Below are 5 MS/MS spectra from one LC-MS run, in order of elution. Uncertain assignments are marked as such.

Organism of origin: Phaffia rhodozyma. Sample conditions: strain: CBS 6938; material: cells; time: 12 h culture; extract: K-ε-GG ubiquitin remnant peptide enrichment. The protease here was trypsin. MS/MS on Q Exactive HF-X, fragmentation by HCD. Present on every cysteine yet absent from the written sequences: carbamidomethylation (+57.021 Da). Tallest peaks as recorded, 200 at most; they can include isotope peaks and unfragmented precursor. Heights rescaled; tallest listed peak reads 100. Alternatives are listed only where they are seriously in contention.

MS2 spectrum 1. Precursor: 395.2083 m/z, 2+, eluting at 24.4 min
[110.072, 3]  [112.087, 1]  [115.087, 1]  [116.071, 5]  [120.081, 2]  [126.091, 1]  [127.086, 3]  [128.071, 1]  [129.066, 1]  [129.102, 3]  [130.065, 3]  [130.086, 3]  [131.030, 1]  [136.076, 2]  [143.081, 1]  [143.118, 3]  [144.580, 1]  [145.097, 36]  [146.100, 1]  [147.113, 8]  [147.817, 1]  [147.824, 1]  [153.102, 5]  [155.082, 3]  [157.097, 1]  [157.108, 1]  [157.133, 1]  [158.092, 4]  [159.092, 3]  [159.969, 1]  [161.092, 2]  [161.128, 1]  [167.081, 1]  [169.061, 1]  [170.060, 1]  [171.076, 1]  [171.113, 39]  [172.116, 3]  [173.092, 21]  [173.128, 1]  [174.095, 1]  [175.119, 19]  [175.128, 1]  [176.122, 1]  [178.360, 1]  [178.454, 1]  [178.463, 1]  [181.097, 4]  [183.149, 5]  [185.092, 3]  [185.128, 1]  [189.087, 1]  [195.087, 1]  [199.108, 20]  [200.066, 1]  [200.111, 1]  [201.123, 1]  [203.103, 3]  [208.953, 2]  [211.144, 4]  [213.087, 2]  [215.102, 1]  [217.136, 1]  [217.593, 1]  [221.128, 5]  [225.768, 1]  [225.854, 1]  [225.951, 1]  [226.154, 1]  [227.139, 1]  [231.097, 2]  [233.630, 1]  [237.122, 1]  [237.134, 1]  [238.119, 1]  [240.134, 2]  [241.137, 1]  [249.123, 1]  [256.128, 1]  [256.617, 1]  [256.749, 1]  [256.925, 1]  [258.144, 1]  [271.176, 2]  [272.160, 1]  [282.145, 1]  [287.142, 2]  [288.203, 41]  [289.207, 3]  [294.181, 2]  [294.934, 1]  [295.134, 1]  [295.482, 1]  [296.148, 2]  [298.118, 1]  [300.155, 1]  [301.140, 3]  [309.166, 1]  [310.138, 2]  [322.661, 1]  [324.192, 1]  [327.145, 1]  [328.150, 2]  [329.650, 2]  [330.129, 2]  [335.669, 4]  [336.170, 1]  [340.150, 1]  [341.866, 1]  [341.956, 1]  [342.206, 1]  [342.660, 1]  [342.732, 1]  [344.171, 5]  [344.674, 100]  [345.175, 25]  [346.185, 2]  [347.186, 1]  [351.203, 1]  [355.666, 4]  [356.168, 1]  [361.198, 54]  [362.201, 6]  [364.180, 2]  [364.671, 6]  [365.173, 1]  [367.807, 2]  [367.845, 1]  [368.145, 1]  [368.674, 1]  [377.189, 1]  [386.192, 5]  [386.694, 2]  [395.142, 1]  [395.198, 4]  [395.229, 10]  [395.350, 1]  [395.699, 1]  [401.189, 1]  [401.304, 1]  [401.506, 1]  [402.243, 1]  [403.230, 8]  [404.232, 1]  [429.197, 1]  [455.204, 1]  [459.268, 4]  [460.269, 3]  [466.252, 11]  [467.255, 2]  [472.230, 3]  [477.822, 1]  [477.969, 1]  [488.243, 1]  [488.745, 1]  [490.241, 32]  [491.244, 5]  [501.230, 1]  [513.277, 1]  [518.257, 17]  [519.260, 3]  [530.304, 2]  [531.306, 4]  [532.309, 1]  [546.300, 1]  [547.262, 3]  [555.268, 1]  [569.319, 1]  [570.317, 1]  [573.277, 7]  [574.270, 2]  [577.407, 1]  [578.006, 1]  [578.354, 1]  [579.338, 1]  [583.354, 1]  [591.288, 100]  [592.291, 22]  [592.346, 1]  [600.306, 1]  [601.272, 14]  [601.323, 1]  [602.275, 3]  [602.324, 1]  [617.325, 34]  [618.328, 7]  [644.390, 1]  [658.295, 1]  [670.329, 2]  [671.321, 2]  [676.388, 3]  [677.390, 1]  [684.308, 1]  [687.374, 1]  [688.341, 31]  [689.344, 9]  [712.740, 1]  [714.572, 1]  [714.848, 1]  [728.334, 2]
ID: TAVDDLR, probability 98%
Theoretical neutral mass: 788.4028 Da | Precursor mass error: -1.0 ppm | Matched intensity: 22% | Neutral mass: 788.402 Da
Annotation: 112.087 imm(R-NH3); 145.097 a2; 146.100 a2 iso1; 155.082 b2-H2O; 157.108 y1-H2O; 158.092 y1-NH3; 173.092 b2; 174.095 b2 iso1; 175.119 y1; 176.122 y1 iso1; 271.176 y2-NH3; 272.160 b3; 288.203 y2; 289.207 y2 iso1; 309.166 y5++; 330.129 internal VDD; 403.230 y3; 404.232 y3 iso1; 501.230 y4-NH3; 518.257 y4; 519.260 y4 iso1; 617.325 y5; 618.328 y5 iso1

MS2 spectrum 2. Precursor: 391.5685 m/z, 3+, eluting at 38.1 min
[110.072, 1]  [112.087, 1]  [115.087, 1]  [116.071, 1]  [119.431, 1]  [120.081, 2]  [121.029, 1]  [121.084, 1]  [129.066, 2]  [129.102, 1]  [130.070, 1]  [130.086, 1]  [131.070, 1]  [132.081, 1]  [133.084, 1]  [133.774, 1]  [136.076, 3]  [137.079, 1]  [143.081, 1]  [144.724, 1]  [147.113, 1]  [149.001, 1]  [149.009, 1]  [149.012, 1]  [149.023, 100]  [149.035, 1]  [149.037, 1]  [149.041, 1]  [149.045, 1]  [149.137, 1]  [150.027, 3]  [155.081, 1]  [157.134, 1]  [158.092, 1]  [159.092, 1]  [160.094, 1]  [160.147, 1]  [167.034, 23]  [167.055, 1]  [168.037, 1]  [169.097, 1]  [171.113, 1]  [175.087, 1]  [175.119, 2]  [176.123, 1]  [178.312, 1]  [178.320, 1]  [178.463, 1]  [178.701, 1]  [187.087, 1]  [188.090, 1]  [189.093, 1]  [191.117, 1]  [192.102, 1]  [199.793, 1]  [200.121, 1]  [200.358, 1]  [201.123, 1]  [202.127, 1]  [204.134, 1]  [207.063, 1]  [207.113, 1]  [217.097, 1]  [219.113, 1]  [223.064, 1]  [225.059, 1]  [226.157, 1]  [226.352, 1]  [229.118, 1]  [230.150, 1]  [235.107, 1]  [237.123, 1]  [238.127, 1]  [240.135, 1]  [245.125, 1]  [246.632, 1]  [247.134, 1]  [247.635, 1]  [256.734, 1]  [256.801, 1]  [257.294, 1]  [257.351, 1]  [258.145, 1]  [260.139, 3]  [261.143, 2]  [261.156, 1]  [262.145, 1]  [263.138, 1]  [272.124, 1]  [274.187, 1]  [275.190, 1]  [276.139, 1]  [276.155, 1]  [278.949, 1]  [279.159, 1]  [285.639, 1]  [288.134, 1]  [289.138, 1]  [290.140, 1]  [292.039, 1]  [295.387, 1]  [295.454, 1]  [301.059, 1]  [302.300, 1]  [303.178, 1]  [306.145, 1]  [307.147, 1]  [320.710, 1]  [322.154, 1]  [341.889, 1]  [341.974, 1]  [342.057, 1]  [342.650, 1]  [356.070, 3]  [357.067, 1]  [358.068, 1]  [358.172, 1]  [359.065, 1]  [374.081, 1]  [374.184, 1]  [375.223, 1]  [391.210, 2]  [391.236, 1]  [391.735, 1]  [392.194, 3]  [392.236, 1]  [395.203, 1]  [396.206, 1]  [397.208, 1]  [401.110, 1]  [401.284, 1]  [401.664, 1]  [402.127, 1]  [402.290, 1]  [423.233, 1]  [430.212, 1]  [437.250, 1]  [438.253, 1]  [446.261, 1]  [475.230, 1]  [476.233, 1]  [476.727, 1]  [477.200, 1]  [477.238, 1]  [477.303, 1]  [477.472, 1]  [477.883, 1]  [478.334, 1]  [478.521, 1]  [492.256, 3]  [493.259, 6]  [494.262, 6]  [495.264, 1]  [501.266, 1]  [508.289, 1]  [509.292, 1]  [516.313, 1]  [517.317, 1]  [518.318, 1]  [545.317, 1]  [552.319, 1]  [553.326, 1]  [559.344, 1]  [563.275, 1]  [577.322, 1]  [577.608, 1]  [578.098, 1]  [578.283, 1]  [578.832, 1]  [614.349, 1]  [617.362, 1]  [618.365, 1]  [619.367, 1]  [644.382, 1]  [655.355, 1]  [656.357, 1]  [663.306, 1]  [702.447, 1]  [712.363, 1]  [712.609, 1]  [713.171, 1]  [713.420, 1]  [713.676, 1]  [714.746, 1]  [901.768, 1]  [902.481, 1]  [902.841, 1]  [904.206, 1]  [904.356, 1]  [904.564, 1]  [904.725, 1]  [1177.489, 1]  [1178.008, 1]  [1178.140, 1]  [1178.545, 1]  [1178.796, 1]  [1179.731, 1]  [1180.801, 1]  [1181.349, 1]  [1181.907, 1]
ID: TKDGVILAVEK, probability 60% / anything else, probability 40%
Neutral mass: 1171.684 Da
Annotation: 129.102 y1-H2O; 130.086 y1-NH3; 147.113 y1; 230.150 b2; 258.145 y2-H2O; 276.155 y2; 375.223 y3; 446.261 y4; 501.266 b5; 559.344 y5; 614.349 b6

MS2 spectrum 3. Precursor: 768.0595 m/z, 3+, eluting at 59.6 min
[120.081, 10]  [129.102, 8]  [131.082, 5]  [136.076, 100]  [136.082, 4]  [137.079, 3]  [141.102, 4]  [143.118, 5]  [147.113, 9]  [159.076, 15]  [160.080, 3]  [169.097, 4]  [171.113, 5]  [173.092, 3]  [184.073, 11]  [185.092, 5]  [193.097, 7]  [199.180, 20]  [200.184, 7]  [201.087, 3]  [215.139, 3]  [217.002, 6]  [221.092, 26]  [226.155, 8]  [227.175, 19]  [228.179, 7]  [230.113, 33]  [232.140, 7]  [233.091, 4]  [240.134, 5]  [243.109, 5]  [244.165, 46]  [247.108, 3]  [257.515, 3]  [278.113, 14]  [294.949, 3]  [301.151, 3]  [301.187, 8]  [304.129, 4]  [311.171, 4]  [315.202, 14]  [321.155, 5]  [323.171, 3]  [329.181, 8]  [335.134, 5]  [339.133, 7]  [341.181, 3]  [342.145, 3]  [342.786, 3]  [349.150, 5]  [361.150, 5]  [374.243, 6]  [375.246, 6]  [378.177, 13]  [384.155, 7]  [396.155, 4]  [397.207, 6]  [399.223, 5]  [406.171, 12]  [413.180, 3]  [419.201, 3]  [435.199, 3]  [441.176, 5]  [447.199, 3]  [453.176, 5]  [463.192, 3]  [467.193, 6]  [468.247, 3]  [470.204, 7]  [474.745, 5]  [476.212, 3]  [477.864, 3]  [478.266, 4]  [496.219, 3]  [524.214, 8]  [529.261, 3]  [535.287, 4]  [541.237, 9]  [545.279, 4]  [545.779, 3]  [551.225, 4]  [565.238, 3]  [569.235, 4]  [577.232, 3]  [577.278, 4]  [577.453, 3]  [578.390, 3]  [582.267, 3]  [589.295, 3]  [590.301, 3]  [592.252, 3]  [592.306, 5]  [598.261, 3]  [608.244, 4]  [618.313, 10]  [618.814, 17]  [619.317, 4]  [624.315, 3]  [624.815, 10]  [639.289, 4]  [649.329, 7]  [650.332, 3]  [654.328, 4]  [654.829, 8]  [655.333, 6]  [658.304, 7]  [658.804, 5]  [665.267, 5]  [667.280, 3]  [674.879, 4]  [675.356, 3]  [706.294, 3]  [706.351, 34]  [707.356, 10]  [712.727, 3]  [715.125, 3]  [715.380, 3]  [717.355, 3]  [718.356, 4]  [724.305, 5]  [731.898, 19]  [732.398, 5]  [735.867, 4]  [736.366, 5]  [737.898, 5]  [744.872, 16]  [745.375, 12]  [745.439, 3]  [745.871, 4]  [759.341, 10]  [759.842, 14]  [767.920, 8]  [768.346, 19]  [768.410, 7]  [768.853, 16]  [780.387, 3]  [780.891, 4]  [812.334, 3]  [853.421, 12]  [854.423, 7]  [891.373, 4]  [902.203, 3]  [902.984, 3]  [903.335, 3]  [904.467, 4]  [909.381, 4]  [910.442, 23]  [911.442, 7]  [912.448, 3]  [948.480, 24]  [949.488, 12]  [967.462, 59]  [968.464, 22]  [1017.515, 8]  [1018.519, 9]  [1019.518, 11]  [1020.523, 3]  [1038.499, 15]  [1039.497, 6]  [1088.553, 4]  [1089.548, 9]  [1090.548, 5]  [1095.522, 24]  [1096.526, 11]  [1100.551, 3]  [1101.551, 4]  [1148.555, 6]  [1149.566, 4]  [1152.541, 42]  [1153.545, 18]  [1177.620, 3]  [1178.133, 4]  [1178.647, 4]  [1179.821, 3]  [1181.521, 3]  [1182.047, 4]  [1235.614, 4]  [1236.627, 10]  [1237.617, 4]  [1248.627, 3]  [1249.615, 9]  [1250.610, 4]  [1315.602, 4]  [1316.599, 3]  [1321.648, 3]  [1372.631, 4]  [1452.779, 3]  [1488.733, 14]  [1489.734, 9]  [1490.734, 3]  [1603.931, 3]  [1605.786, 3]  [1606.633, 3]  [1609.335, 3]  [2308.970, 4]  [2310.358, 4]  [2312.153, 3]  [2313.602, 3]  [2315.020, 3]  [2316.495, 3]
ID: SAAVAELTAPAATEAPMTK[GG]TEK, probability 50% / SAAVAELTAPAATEAPMTKTEK[GG], probability 35%
Neutral mass: 2301.157 Da
Annotation for the leading candidate: 129.102 y1-H2O; 131.082 a2; 147.113 y1; 159.076 b2; 160.080 b2 iso1; 230.113 b3; 301.187 a4; 311.171 b4-H2O; 329.181 b4; 474.745 y7++; 529.261 b6; 735.867 y13-H2O++; 736.366 y13-H2O++ iso1; 744.872 y13++; 745.375 y13++ iso1; 745.871 y13++ iso2; 780.387 y14++; 780.891 y14++ iso1; 948.480 y7; 949.488 y7 iso1; 1019.518 y8; 1020.523 y8 iso1; 1148.555 y9; 1149.566 y9 iso1; 1249.615 y10; 1250.610 y10 iso1; 1488.733 y13; 1489.734 y13 iso1; 1490.734 y13 iso2

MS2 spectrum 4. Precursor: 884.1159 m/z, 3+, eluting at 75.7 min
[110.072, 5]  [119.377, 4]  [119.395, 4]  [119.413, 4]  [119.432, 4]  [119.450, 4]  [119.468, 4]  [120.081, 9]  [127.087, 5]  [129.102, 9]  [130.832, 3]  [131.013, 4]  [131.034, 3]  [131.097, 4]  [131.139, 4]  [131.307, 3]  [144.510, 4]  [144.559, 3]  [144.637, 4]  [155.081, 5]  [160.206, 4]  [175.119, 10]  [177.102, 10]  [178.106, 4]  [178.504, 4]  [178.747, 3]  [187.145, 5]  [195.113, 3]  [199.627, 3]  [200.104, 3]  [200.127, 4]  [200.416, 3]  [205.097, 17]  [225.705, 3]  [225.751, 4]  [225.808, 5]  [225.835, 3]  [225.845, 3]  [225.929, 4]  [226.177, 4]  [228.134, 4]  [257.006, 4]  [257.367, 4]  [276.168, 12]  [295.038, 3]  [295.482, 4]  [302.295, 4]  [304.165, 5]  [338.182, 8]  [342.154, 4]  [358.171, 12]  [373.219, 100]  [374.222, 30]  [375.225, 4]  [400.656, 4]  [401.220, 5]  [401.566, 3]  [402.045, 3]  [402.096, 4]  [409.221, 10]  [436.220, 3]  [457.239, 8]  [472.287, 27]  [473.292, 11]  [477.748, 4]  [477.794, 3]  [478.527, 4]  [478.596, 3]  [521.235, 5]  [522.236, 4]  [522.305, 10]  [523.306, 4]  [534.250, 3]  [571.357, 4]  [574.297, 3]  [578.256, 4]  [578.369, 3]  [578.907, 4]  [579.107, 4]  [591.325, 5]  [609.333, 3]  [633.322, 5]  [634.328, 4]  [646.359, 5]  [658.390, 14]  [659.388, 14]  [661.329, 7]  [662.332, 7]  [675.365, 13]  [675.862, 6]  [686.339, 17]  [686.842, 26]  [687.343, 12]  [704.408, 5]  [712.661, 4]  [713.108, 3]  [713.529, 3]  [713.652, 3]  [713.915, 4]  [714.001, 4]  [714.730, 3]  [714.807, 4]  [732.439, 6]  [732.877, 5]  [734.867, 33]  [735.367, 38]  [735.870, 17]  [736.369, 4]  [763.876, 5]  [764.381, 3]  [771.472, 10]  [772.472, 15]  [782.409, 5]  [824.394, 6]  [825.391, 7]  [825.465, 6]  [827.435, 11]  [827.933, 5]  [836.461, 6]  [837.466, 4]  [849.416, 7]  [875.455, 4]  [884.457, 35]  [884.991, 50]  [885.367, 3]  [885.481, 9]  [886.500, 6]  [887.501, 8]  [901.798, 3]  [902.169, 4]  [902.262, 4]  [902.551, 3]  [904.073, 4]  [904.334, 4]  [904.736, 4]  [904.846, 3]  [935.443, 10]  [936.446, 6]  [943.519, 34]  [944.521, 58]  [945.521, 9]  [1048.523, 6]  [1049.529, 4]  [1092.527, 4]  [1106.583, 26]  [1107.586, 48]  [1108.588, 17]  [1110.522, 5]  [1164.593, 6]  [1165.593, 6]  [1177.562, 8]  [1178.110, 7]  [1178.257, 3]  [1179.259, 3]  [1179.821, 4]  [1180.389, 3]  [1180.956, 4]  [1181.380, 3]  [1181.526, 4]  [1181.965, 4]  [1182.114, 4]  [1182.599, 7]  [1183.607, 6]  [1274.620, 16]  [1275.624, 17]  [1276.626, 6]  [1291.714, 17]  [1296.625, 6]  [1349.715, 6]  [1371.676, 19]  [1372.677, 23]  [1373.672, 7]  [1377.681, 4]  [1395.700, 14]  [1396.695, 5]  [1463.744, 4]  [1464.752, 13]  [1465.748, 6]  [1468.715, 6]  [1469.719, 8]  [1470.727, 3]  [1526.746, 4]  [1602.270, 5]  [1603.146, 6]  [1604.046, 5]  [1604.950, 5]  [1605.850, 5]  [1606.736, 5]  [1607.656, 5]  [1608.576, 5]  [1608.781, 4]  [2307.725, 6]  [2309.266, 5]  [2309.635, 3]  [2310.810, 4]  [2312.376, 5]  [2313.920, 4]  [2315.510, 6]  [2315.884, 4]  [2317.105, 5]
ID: SLHAISLNSTTGPPPELSSQVEETR, probability 99%
Theoretical neutral mass: 2649.3246 Da | Precursor mass error: +0.5 ppm | Matched intensity: 29% | Neutral mass: 2649.326 Da
Annotation: 110.072 imm(H); 175.119 y1; 276.168 y2; 338.182 b3; 409.221 b4; 522.305 b5; 523.306 b5 iso1; 534.250 y4; 591.325 b6-H2O; 609.333 b6; 633.322 y5; 686.339 y12++; 686.842 y12++ iso1; 687.343 y12++ iso2; 704.408 b7-H2O; 734.867 y13++; 735.367 y13++ iso1; 735.870 y13++ iso2; 736.369 y13++ iso3; 836.461 b8; 837.466 b8 iso1; 935.443 y8; 936.446 y8 iso1; 1048.523 y9; 1049.529 y9 iso1; 1107.586 b11-H2O; 1108.588 b11-H2O iso1; 1164.593 b12-H2O; 1165.593 b12-H2O iso1; 1177.562 y10; 1182.599 b12; 1183.607 b12 iso1; 1274.620 y11; 1275.624 y11 iso1; 1276.626 y11 iso2; 1371.676 y12; 1372.677 y12 iso1; 1373.672 y12 iso2; 1468.715 y13; 1469.719 y13 iso1; 1470.727 y13 iso2; 1608.781 y15-H2O

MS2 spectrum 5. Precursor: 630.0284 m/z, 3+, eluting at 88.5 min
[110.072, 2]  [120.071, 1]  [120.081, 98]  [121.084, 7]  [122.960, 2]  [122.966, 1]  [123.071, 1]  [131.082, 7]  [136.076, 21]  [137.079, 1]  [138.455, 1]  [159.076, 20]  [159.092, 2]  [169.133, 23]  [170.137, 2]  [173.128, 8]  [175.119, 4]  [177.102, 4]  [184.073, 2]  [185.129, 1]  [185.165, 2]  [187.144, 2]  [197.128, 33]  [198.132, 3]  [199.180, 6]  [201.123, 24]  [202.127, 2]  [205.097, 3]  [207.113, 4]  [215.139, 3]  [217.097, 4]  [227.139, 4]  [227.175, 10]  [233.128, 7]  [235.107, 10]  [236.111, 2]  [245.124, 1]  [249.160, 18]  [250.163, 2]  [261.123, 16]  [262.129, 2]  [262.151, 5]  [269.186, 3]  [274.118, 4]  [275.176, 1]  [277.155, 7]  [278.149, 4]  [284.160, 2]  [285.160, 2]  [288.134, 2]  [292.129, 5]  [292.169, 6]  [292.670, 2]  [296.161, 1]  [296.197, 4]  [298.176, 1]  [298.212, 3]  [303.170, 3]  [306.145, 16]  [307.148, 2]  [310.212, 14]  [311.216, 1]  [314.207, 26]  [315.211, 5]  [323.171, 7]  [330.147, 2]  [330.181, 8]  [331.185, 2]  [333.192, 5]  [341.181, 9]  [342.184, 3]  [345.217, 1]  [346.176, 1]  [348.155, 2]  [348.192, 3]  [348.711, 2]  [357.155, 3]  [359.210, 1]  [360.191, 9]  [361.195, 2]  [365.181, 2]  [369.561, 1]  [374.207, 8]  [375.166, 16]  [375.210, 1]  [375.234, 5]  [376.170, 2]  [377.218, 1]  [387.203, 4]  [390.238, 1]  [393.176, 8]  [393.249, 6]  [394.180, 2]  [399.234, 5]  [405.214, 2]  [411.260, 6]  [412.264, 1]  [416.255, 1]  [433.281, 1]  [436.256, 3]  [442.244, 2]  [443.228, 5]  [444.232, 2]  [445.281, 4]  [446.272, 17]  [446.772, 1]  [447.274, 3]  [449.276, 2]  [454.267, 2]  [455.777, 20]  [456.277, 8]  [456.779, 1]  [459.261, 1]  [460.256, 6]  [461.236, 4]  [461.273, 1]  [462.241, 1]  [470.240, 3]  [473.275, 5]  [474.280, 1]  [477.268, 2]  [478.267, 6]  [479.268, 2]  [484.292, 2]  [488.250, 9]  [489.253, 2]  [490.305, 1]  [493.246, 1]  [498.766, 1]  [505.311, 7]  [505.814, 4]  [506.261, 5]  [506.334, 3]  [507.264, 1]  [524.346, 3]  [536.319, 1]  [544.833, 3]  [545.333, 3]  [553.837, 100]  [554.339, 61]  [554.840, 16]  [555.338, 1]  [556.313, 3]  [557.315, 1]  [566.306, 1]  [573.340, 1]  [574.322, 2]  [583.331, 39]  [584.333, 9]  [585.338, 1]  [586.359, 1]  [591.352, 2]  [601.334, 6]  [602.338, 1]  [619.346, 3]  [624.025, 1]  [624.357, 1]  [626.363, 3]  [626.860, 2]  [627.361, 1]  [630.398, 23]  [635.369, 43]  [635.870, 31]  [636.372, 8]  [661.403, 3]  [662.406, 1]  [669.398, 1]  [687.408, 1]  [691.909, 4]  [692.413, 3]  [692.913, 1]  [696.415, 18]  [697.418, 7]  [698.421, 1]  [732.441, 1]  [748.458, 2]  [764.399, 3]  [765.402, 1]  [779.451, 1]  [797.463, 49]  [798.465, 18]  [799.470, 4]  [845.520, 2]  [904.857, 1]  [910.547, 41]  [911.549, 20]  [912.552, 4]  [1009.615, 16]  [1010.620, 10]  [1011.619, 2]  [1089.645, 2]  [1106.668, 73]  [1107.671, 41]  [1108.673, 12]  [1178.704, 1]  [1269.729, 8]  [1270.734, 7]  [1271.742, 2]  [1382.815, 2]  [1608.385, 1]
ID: TGFSLLYPVITLHAISR, probability 99%
Theoretical neutral mass: 1887.0618 Da | Precursor mass error: +0.8 ppm | Matched intensity: 89% | Neutral mass: 1887.063 Da
Annotation: 110.072 imm(H); 120.081 imm(F); 121.084 imm(F) iso1; 131.082 a2; 136.076 imm(Y); 137.079 imm(Y) iso1; 159.076 b2; 169.133 internal PV-CO; 170.137 internal PV-CO iso1; 173.128 internal SL-CO; 175.119 y1; 177.102 internal GF-CO; 185.129 internal AI; 187.144 internal IT-CO; 197.128 internal PV; 198.132 internal PV iso1; 199.180 internal LL-CO; 201.123 internal SL; 202.127 internal SL iso1; 205.097 internal GF; 207.113 internal FS-CO; 215.139 internal IT; 217.097 internal FS-H2O; 227.175 internal LL; 233.128 internal YP-CO; 235.107 internal FS; 236.111 internal FS iso1; 245.124 y2-NH3; 249.160 internal LY-CO; 250.163 internal LY-CO iso1; 261.123 internal YP; 262.129 internal YP iso1; 262.151 y2; 274.118 internal GFS-H2O; 277.155 internal LY; 278.149 a3; 288.134 b3-H2O; 292.129 internal GFS; 292.169 y5++; 292.670 y5++ iso1; 296.197 internal SLL-H2O; 306.145 b3; 307.148 b3 iso1; 310.212 internal PVI; 311.216 internal PVI iso1; 314.207 internal SLL; 315.211 internal SLL iso1; 330.181 internal FSL-H2O; 331.185 internal FSL-H2O iso1; 348.192 internal FSL; 348.711 y6++; 360.191 internal YPV; 361.195 internal YPV iso1; 365.181 a4; 374.207 internal LYP; 375.166 b4-H2O; 375.210 internal LYP iso1; 375.234 y3; 376.170 b4-H2O iso1; 390.238 internal LLY; 393.176 b4; 394.180 b4 iso1; 399.234 y7++; 405.214 internal GFSL; 411.260 internal PVIT; 412.264 internal PVIT iso1; 446.272 y4; 447.274 y4 iso1; 455.777 y8++; 456.277 y8++ iso1; 456.779 y8++ iso2; 461.273 internal FSLL; 473.275 internal LYPV; 474.280 internal LYPV iso1; 477.268 internal SLLY; 478.267 a5; 479.268 a5 iso1; 488.250 b5-H2O; 489.253 b5-H2O iso1; 505.311 y9++; 505.814 y9++ iso1; 506.261 b5; 507.264 b5 iso1; 524.346 internal PVITL; 544.833 y10-H2O++; 545.333 y10-H2O++ iso1; 553.837 y10++; 554.339 y10++ iso1; 554.840 y10++ iso2; 555.338 y10++ iso3; 566.306 y5-NH3; 583.331 y5; 584.333 y5 iso1; 585.338 y5 iso2; 591.352 a6; 601.334 b6-H2O; 602.338 b6-H2O iso1; 619.346 b6; 624.025 parent-H2O+++; 624.357 parent-H2O+++ iso1; 626.363 y11-H2O++; 626.860 y11-H2O++ iso1; 627.361 y11-H2O++ iso2; 635.369 y11++; 635.870 y11++ iso1; 636.372 y11++ iso2; 661.403 internal PVITLH; 662.406 internal PVITLH iso1; 691.909 y12++; 692.413 y12++ iso1; 692.913 y12++ iso2; 696.415 y6; 697.418 y6 iso1; 698.421 y6 iso2; 748.458 y13++; 764.399 b7-H2O; 765.402 b7-H2O iso1; 779.451 y7-H2O; 797.463 y7; 798.465 y7 iso1; 799.470 y7 iso2; 910.547 y8; 911.549 y8 iso1; 912.552 y8 iso2; 1009.615 y9; 1010.620 y9 iso1; 1011.619 y9 iso2; 1089.645 y10-NH3; 1106.668 y10; 1107.671 y10 iso1; 1108.673 y10 iso2; 1269.729 y11; 1270.734 y11 iso1; 1271.742 y11 iso2; 1382.815 y12